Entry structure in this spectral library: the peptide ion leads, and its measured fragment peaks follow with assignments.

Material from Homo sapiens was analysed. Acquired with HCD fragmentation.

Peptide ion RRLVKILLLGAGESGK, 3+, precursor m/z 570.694
120.082  5
129.067  8 [internal-GA]
129.103  17 [y1-H2O]
143.119  6 [internal-LG-CO]
147.114  5 [y1]
171.114  4 [internal-LG]
196.146  9
197.130  16
197.166  5
199.181  10 [internal-IL-CO]
204.135  9 [y2]
214.156  30
224.140  5
225.124  4
227.177  10 [internal-IL]
242.150  6 [internal-LGA]
242.188  7 [internal-KI]
284.198  5 [internal-LLG]
291.168  21 [y3]
355.271  4 [internal-KIL]
359.690  4 [y8++]
365.754  7
367.235  11
374.760  6
394.246  10
395.229  10
417.303  7
420.210  4 [y4]
431.302  5
454.973  9
464.963  3
468.357  16 [internal-KILL]
473.845  12
477.234  20 [y5]
479.976  4
507.326  10
508.320  10
525.380  7
530.389  5
548.271  16 [y6]
551.258  6
564.687  13 [parent-H2O+++]
581.442  8
593.365  5 [y12++]
605.292  100 [y7]
635.423  6
638.467  9
649.902  3
718.377  51 [y8]
730.501  4
731.495  5
734.964  12
735.467  15
748.515  3
749.500  16
751.547  10
778.387  7
831.461  26 [y9]
861.593  3
862.585  16
880.611  4
944.548  14 [y10]
975.675  6 [b8-NH3]
1057.633  10 [y11]
ID confidence: strong